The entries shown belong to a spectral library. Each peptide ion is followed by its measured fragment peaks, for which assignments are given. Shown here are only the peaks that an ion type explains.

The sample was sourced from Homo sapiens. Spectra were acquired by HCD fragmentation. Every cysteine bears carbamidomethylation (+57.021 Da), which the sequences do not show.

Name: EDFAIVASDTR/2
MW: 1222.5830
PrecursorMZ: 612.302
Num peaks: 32
120.081 22 immonium F
175.120 3 y_1
191.118 2 int FA-CO
217.082 2 a_2
219.114 5 int FA
227.067 7 b_2-H2O
245.077 12 b_2
263.104 3 int DF
276.167 54 y_2
332.198 3 int FAI
334.141 7 int DFA
374.136 28 b_3-H2O
391.195 4 y_3
392.146 13 b_3
435.188 3 a_4
445.173 33 b_4-H2O
447.226 3 int DFAI
460.216 2 y_4-H2O
463.183 15 b_4
478.227 16 y_4
531.257 4 y_5-H2O
548.275 4 a_5
549.265 54 y_5
558.258 9 b_5-H2O
576.272 8 b_5
630.320 3 y_6-H2O
648.333 100 y_6
657.326 2 b_6-H2O
675.340 2 b_6
761.417 38 y_7
832.454 17 y_8
979.522 6 y_9
Est. probability: 99%

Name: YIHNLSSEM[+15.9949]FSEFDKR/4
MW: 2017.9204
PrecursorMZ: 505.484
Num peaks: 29
110.071 28 immonium H
120.080 30 immonium F
136.075 49 immonium Y
143.597 4 y_2-NH3++
175.118 36 y_1
189.086 8 int SE-CO
217.081 10 int SE
249.158 25 a_2
251.149 12 int IH
252.109 19 int HN
303.212 100 y_2
338.672 8 y_5-H2O++
365.192 16 int IHN
391.194 16 y_6++
396.198 4 b_3-H2O
414.212 18 b_3
418.240 9 y_3
464.727 16 y_7++
511.231 8 b_4-NH3
528.254 21 b_4
538.245 24 y_8++
565.307 22 y_4
593.759 7 y_9-H2O++
614.286 14 y_10-CH4SO++
641.338 14 b_5
646.281 10 y_10++
694.349 41 y_5
781.381 26 y_6
928.451 15 y_7
Est. probability: 99%

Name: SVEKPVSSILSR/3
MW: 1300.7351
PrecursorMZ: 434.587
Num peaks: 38
158.092 4 y_1-NH3
159.113 89 a_2
169.134 15 int PV-CO
173.129 9 int SI-CO
175.119 15 y_1
187.108 18 b_2
197.129 8 int PV
201.123 6 int SI
240.135 28 int EK-H2O
245.124 6 y_2-NH3
258.145 6 int EK
262.151 20 y_2
284.161 4 int PVS
316.151 3 b_3
357.224 3 y_3-H2O
358.211 4 y_3-NH3
371.192 3 int PVSS
375.236 65 y_3
420.752 3 y_8-H2O++
429.757 13 y_8++
444.245 3 b_4
454.265 4 int VEKP
488.320 19 y_4
493.804 7 y_9++
523.289 3 b_5-H2O
541.302 5 b_5
549.323 3 y_10-H2O++
575.353 26 y_5
640.372 5 b_6
644.373 4 y_6-H2O
662.384 35 y_6
727.399 3 b_7
743.442 100 y_7-H2O
761.452 7 y_7
796.418 4 b_8-H2O
814.429 8 b_8
840.493 4 y_8-H2O
858.505 53 y_8
Est. probability: 99%